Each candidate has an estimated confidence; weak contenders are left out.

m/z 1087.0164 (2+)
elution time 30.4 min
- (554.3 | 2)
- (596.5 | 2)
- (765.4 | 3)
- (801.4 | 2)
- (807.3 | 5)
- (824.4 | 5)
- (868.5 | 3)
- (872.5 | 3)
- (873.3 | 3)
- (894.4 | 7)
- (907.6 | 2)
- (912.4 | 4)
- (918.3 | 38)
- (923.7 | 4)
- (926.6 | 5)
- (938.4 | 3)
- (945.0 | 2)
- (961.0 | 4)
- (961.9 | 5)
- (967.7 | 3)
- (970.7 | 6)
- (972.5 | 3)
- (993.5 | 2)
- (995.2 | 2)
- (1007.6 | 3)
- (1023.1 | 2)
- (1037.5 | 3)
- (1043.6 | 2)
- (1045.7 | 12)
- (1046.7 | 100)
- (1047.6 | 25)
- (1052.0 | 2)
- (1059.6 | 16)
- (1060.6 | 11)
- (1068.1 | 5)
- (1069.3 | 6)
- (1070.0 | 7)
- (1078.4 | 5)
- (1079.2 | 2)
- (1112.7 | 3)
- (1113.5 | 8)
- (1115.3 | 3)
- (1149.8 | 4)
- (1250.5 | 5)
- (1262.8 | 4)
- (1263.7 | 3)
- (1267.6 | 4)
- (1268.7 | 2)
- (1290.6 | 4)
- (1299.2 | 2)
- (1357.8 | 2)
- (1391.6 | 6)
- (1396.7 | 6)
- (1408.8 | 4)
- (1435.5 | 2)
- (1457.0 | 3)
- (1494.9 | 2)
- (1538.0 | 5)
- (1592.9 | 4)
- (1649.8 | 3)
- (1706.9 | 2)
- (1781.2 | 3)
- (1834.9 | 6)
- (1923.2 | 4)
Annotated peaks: {"765.4": "y7", "894.4": "y8 +E", "1007.6": "y9 +L", "1250.5": "y11 +EN", "1023.1": "y18 2+", "824.4": "b7", "923.7": "b8 +V", "1408.8": "b12", "1538.0": "b13 +E", "1262.8": "b11-NH3", "1391.6": "b12-NH3", "1649.8": "b14-NH3", "1834.9": "b16-NH3", "554.3": "a5", "1263.7": "b11-NH3 13C"}
Likeliest peptide: QRPTVEIVENLEEENASTD
Confidence: firm
Calculated mass: 2172.0182 Da
Precursor mass error: +0.0 ppm
Explained intensity: 15%
Protein match: Uncharacterized protein (B2M23_00070, A0AAC9W2W0)
Protein's organism: Eubacterium limosum
Neutral mass: 2172.018 Da

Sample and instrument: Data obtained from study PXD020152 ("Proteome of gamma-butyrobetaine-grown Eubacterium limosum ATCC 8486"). This sample is of Eubacterium limosum origin. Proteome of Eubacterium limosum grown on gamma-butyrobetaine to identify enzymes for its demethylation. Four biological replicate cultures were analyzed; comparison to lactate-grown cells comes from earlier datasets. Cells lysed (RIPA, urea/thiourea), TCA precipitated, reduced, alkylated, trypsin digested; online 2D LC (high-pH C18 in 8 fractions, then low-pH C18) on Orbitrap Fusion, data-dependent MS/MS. Sample conditions: strain: ATCC 8486; genome: CP019962.1; material: cells; treatment: gamma-butyrobetaine as growth substrate; dose: 50 mM; medium: defined anaerobic low salt medium. The peptides result from digestion with trypsin. Spectra were acquired on Orbitrap Fusion. Expect fragment mass errors of up to 0.5 m/z.